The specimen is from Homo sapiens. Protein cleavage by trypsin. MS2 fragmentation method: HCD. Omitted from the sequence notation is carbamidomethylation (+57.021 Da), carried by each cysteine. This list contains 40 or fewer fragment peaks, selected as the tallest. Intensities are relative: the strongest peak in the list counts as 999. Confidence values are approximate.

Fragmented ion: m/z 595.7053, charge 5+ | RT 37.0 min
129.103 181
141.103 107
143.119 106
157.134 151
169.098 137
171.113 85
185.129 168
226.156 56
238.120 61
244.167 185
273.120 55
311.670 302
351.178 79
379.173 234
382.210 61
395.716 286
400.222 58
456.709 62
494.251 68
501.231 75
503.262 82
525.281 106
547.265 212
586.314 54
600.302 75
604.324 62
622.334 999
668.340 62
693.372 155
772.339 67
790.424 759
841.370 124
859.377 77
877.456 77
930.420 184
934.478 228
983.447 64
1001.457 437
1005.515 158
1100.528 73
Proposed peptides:
1. KVDEGAGDSAAVASGGAQTLALAGSPAPSGHPK	90%
PTMs: none
Chemical formula: C125H204N38O46
From protein: Opioid growth factor receptor (OGFR, Q9NZT2)
Position in protein: 460-492
Protein's organism: Homo sapiens
Observed mass: 2973.490 Da
Peak assignments:
129.103 181 y1-H2O
141.103 107 internal PA-CO
143.119 106 internal AV-CO
157.134 151 internal LA-CO
169.098 137 internal PA
171.113 85 internal AV
185.129 168 internal LA
226.156 56 y2-H2O
238.120 61 ?
244.167 185 y2
273.120 55 internal ASGG
311.670 302 y6^2
351.178 79 ?
379.173 234 internal PSGH
382.210 61 ?
395.716 286 y8^2
400.222 58 ?
456.709 62 b10-H2O^2
494.251 68 y11-H2O^2
501.231 75 b11^2
503.262 82 y11^2
525.281 106 y5
547.265 212 internal PAPSGH
586.314 54 y13-H2O^2
600.302 75 b6
604.324 62 y6-H2O
622.334 999 y6
668.340 62 ?
693.372 155 y7
772.339 67 ?
790.424 759 y8
841.370 124 b9-H2O
859.377 77 b9
877.456 77 y9
930.420 184 b10
934.478 228 y10
983.447 64 b11-H2O
1001.457 437 b11
1005.515 158 y11
1100.528 73 b12